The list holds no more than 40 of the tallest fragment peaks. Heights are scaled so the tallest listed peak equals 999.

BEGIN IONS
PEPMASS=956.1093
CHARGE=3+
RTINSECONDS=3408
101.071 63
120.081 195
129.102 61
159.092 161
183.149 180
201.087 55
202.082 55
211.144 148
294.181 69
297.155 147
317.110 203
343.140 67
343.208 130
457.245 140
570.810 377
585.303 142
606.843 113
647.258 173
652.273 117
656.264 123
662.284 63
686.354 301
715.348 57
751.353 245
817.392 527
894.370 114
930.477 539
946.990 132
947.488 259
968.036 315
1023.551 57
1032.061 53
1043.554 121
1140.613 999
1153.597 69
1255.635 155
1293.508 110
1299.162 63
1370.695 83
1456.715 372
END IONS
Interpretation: WSSYQNQTDNSVSNDPLLMTQYFK, very high
Modifications: none | Mass error: +5.1 ppm | Matched intensity: 71% | Cleavages seen: 12 of 23 | Protein match: DNA cross-link repair 1A protein (DCLRE1A, Q6PJP8) | Protein positions: 213-236 | Neutral mass: 2865.306 Da
Assigned peaks: 1140.613 -> y9; 930.477 -> y7; 817.392 -> y6; 570.810 -> y9^2+; 1456.715 -> y12; 686.354 -> y5; 317.110 -> internal DNS; 120.081 -> Imm-F; 183.149 -> internal PL-CO; 159.092 -> Imm-W; 1255.635 -> y10; 211.144 -> internal PL; 585.303 -> y4; 457.245 -> y3; 1043.554 -> y8; 652.273 -> b5; 894.370 -> b7; 1293.508 -> b11-H2O; 294.181 -> y2; 343.140 -> b3-H2O; 101.071 -> Imm-Q; 129.102 -> y1-H2O; 202.082 -> internal NS

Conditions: Sample species: Homo sapiens. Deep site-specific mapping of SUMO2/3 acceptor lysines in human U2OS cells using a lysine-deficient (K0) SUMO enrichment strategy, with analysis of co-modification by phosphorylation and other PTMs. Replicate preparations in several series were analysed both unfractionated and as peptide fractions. The sample: strain: U2OS; material: cells; method: Q Exactive HF; fraction: F5. The proteins were cleaved with trypsin. Fragment ions were generated by HCD.